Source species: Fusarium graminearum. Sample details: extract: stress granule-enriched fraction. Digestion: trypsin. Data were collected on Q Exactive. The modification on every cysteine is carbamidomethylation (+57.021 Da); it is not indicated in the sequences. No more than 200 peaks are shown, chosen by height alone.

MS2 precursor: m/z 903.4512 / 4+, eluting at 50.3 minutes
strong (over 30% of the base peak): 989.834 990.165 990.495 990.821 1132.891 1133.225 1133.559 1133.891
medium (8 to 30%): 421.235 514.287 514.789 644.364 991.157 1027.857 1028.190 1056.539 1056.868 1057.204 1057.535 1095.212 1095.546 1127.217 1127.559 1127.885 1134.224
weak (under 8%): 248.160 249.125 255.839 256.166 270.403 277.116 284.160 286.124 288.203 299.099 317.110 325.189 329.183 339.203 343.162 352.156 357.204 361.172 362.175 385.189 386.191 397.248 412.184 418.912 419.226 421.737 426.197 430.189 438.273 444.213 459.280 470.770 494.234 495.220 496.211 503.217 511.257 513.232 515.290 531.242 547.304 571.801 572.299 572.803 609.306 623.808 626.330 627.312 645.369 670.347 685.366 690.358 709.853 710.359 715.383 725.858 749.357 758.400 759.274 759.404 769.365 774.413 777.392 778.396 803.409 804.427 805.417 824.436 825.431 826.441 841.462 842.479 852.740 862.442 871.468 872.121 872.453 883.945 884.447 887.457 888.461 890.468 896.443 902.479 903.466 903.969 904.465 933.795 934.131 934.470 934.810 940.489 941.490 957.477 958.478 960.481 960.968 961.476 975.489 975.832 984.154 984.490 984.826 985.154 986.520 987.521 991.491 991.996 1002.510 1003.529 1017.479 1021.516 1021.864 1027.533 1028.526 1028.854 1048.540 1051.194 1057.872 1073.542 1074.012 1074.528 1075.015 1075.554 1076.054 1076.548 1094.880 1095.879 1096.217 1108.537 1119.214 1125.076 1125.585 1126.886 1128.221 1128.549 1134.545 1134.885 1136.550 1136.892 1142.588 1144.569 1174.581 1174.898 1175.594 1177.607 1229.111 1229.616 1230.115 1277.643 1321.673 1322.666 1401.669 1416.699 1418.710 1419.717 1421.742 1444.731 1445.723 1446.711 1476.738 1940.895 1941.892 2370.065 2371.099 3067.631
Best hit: TINDSLPAGERPITPEECLVFEDSVPGVEAGRR - 0.90
PTMs: only the fixed ones; Intensity explained: 66%; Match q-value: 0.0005; Measured neutral mass: 3609.776 Da; Order not fixed by the main ion series: T1-I2, G9-R11, I13-E16, E17-L19, F21-E22, P26-E29, A30-R33
Assignments: 459.280 (y4), 841.462 (y8), 421.235 (y8++), 470.770 (y9++), 514.287 (y10++), 1142.588 (y11), 571.801 (y11++), 1418.710 (y13), 709.853 (y13++), 759.404 (y14++), 960.481 (y17++), 1229.111 (y22++), 933.795 (y25+++), 957.477 (y26+++), 989.834 (y27+++), 1027.533 (y28+++), 1056.539 (y29+++), 1094.880 (y30+++), 1132.891 (y31+++), 329.183 (b3), 444.213 (b4), 531.242 (b5), 626.330 (b12++), 824.436 (y8-NH3), 627.312 (y12-H2O++), 1401.669 (y13-NH3), 426.197 (b4-H2O), 513.232 (b5-H2O), 1136.550 (b11-H2O), 284.160 (internal-SVP), 299.099 (internal-NDS-H2O), 317.110 (internal-NDS), 339.203 (internal-LPAG), 343.162 (internal-IND), 511.257 (internal-PGVEAG), 421.737 (y8++ 13C), 514.789 (y10++ 13C), 515.290 (y10++ 13C2), 572.299 (y11++ 13C), 572.803 (y11++ 13C2), 710.359 (y13++ 13C), 934.131 (y25+++ 13C), 934.470 (y25+++ 13C2), 934.810 (y25+++ 13C3), 990.165 (y27+++ 13C), 990.495 (y27+++ 13C2), 990.821 (y27+++ 13C3), 1056.868 (y29+++ 13C), 1057.204 (y29+++ 13C2), 1057.535 (y29+++ 13C3), 1095.212 (y30+++ 13C), 1095.546 (y30+++ 13C2), 1095.879 (y30+++ 13C3), 1133.225 (y31+++ 13C), 1133.559 (y31+++ 13C2), 1133.891 (y31+++ 13C3), 1229.616 (y22++ 13C), 1230.115 (y22++ 13C2), 1419.717 (y13 13C)